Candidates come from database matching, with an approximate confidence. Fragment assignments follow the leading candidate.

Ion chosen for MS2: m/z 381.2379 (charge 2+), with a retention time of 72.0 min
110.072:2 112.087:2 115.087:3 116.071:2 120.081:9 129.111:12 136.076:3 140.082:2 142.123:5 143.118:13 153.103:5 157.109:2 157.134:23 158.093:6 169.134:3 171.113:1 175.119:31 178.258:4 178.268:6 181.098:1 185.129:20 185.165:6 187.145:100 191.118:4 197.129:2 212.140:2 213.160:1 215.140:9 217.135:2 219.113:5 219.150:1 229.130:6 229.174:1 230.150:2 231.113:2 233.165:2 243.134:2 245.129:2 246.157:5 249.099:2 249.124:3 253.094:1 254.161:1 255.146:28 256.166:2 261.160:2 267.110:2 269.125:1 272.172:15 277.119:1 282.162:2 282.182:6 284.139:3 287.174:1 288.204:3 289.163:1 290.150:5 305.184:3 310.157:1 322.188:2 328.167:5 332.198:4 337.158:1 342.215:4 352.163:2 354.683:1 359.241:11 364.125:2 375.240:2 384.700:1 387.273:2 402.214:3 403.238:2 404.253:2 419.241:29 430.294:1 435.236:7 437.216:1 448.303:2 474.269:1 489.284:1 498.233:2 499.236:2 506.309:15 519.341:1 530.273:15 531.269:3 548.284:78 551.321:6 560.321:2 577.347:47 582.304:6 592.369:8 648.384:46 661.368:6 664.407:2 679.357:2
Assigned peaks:
- imm. R-NH3, 112.087
- imm. F, 120.081
- y1-H2O, 157.109
- a2, 157.134
- y1-NH3, 158.093
- y1, 175.119
- b2, 185.129
- y2-NH3, 229.130
- y2, 246.157
- b3, 256.166
- int AAF, 290.150
- int AFI, 332.198
- y3-NH3, 342.215
- y3, 359.241
- a4, 375.240
- b4, 403.238
- y4-NH3, 489.284
- y4, 506.309
- y5-NH3, 560.321
- y5, 577.347
- y6, 648.384
Assignment: IAAFIAR 0.99
Source protein: Probable sugar ABC transporter, substrate-binding protein (RHE_PB00078, Q2K203); Residues: 167-173; Residues the ladder does not order: none

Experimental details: The analysed material came from Rhizobium etli CFN 42. Sample details: strain: CFN42; material: free-living cells; setting: free-living culture; time: 6 h growth; medium: minimal medium with ammonium chloride and succinate. Digestion: trypsin. Instrument: LTQ; fragmentation: HCD.